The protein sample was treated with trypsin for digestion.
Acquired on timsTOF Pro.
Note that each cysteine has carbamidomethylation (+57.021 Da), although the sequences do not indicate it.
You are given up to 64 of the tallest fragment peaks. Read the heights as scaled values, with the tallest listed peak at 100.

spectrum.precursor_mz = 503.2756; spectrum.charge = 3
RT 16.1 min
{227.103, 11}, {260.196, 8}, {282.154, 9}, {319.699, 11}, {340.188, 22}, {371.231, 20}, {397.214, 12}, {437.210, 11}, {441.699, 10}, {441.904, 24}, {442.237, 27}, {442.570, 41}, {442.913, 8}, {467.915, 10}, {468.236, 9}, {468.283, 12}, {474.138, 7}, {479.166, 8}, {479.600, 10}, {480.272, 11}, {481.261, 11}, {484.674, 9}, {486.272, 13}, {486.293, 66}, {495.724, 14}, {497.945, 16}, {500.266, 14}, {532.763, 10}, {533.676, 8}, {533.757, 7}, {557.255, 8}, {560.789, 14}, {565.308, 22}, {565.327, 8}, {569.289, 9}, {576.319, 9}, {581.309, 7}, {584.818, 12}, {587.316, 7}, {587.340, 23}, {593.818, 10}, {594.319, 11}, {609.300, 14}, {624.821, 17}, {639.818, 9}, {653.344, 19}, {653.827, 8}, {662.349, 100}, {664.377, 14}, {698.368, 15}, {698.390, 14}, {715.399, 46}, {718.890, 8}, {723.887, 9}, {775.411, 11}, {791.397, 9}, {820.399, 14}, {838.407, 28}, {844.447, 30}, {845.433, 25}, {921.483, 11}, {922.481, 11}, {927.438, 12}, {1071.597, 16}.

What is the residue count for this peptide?
13 residues in total.

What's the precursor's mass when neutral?
1506.805 Da, i.e. (m/z − 1.00728) × 3.

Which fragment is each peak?
260.196 y2; 486.293 y4; 587.340 y5; 715.399 y6; 844.447 y7; 1071.597 y9; 593.818 y10++; 662.349 y11++; 441.904 y11+++; 718.890 y12++; 437.210 b4; 565.308 b5; 664.377 b6; 397.214 b7++; 921.483 b8; 624.821 b11++; 371.231 y3-H2O; 468.283 y4-H2O; 698.368 y6-NH3; 584.818 y10-H2O++; 653.344 y11-H2O++; 775.411 b7-H2O; 227.103 internal PE; 340.188 internal PEI; 442.237 y11+++ 13C; 442.570 y11+++ 13C2; 594.319 y10++ 13C; 922.481 b8 13C

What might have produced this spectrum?
AIHDKVEQTPEIK
Confidence: 99%